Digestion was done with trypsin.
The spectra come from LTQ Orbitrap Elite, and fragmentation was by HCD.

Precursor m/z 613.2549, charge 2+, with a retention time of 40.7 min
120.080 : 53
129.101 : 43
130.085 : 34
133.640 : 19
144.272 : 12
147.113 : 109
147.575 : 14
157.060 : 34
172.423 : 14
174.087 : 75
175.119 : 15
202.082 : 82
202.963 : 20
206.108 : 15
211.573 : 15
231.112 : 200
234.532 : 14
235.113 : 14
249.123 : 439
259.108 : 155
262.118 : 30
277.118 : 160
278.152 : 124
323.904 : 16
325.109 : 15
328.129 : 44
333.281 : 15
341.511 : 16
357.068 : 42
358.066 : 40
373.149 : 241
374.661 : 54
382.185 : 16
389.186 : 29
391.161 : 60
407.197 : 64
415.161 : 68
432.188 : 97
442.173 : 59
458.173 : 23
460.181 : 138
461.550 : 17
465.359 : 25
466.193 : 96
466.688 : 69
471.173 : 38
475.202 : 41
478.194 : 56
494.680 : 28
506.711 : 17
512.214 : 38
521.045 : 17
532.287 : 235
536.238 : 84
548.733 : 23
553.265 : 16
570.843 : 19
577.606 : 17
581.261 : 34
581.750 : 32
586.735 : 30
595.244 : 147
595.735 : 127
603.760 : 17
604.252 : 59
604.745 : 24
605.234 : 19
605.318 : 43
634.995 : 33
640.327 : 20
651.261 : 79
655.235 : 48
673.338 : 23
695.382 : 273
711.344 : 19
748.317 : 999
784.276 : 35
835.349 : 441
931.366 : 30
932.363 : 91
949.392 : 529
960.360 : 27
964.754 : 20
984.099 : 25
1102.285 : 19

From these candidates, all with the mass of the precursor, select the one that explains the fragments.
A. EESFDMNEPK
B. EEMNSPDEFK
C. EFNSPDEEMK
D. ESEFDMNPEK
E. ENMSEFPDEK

C. b and y ions that find a matching peak: 2 for A, 2 for B, 14 for C, 2 for D and 2 for E.

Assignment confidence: very strong
Annotation: 120.080 immonium F, 129.101 y1-H2O, 130.085 y1-NH3, 147.113 y1, 174.087 int(NS-CO), 202.082 int(NS), 249.123 a2, 259.108 b2-H2O, 262.118 int(FN), 277.118 b2, 278.152 y2, 373.149 b3-H2O, 374.661 y6++, 389.186 y3-H2O, 391.161 b3, 407.197 y3, 460.181 b4-H2O, 466.193 y8-H2O++, 466.688 y8-NH3++, 471.173 int(PDEE), 475.202 y8++, 478.194 b4, 536.238 y4, 548.733 y9++, 604.252 p-H2O++, 604.745 p-NH3++, 651.261 y5, 748.317 y6, 835.349 y7, 932.363 y8-NH3, 949.392 y8